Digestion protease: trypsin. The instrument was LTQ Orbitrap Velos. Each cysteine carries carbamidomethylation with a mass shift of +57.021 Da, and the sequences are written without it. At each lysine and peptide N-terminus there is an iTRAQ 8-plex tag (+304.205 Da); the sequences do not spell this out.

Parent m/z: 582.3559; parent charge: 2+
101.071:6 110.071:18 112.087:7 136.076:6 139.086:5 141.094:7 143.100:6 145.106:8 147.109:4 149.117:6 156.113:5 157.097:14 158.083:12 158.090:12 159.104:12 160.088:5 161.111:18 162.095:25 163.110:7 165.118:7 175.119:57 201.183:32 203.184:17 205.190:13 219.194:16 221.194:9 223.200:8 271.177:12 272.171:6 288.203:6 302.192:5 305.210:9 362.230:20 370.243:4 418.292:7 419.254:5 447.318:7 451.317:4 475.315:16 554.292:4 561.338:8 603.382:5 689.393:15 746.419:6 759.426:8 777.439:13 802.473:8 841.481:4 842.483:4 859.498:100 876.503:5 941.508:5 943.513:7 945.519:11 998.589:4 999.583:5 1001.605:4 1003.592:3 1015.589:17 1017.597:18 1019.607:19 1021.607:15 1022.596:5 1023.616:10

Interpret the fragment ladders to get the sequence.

The neutral mass is 1162.697 Da for the 2+ precursor at m/z 582.3559.

The y ions, taken from the C-terminus, build up from water plus a proton (19.018):
y1 175.119: +156.101 = R
y2 288.203: +113.084 = L/I
y? 561.338: +273.135 = a gap, not read here
y? 689.393: +128.055 = Q
y? 802.473: +113.080 = L/I
The last y ion falls 361.23 short of MH+, which corresponds to G with the terminal +304.21

b series, N-terminal end first, starting from the mass of a proton (1.007):
b1 362.230: +361.223 = G with the terminal +304.21
b2 475.315: +113.085 = L/I
b3 603.382: +128.067 = Q
b5 777.439: +174.057 = possibly S + S
b6 876.503: +99.064 = V
Last b ion to whole peptide (MH+, less water): 269.19 = possibly L/I + R

Together the steps give GLQ{174.057}VLR, with each open stretch written as its mass. L stands for leucine or isoleucine, which have the same mass.

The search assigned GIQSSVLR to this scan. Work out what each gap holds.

174.057 = SS (calculated 174.064)
Calculated mass 1162.698 Da; observed 1162.697 Da.

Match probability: 99%
Fragment assignments: 101.071 is imm(Q); 112.087 is imm(R-NH3); 158.090 is y1-NH3; 175.119 is y1; 271.177 is y2-NH3; 272.171 is y5-H2O++; 288.203 is y2; 305.210 is cleaved tag; 362.230 is b1; 370.243 is y3-NH3; 447.318 is a2; 475.315 is b2; 561.338 is y5; 603.382 is b3; 689.393 is y6; 759.426 is b5-H2O; 777.439 is b5; 802.473 is y7; 859.498 is b6-NH3; 876.503 is b6